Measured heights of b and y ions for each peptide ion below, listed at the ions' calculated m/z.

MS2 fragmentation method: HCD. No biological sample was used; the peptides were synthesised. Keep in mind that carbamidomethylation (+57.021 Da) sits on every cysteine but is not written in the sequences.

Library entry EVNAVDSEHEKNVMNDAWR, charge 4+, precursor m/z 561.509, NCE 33
"661.305","999" "y5"
"865.881","966" "y14++"
"792.346","637" "y6"
"432.235","452" "y3"
"915.415","375" "y15++"
"547.262","345" "y4"
"577.590","334" "y14+++"
"700.330","310" "y11++"
"808.368","308" "y13++"
"175.119","240" "y1"
"891.414","240" "y7"
"1005.457","210" "y8"
"634.292","185" "y16+++"
"229.118","169" "b2"
"610.613","169" "y15+++"
"361.198","129" "y2"
"950.934","115" "y16++"
"539.248","114" "y13+++"
"1133.552","111" "y9"
"631.801","90" "y10++"
"1262.595","52" "y10"
"672.306","32" "y17+++"
"567.280","29" "y9++"
"467.223","28" "y11+++"

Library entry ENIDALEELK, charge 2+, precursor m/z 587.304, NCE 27
"817.430","999" "y7"
"702.403","535" "y6"
"244.093","452" "b2"
"631.366","412" "y5"
"518.282","358" "y4"
"930.514","309" "y8"
"260.197","145" "y2"
"389.239","116" "y3"
"147.113","104" "y1"
"465.761","68" "y8++"
"357.177","51" "b3"
"1044.557","24" "y9"
"543.241","17" "b5"
"472.204","15" "b4"
"522.782","10" "y9++"
"656.325","8" "b6"
"785.368","6" "b7"
"914.410","5" "b8"
"351.705","2" "y6++"

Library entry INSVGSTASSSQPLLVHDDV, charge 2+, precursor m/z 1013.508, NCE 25
"907.488","999" "y8"
"1612.781","705" "y16"
"1296.643","533" "y12"
"485.199","529" "y4"
"1367.680","418" "y13"
"584.267","360" "y5"
"315.166","329" "b3"
"1209.611","326" "y11"
"1468.728","248" "y14"
"1555.760","210" "y15"
"697.352","208" "y6"
"1122.579","203" "y10"
"228.134","183" "b2"
"899.945","120" "y18++"
"1119.528","114" "b12"
"1711.850","92" "y17"
"730.373","71" "b8"
"1035.547","70" "y9"
"856.429","58" "y17++"
"1798.882","56" "y18"
"956.966","55" "y19++"
"414.235","52" "b4"
"659.336","42" "b7"
"471.256","40" "b5"
"904.437","34" "b10"
"810.436","32" "y7"
"1442.749","32" "b15"
"558.288","31" "b6"
"1329.664","30" "b14"
"897.455","25" "b18++"
"817.405","23" "b9"
"839.942","20" "b17++"
"991.469","20" "b11"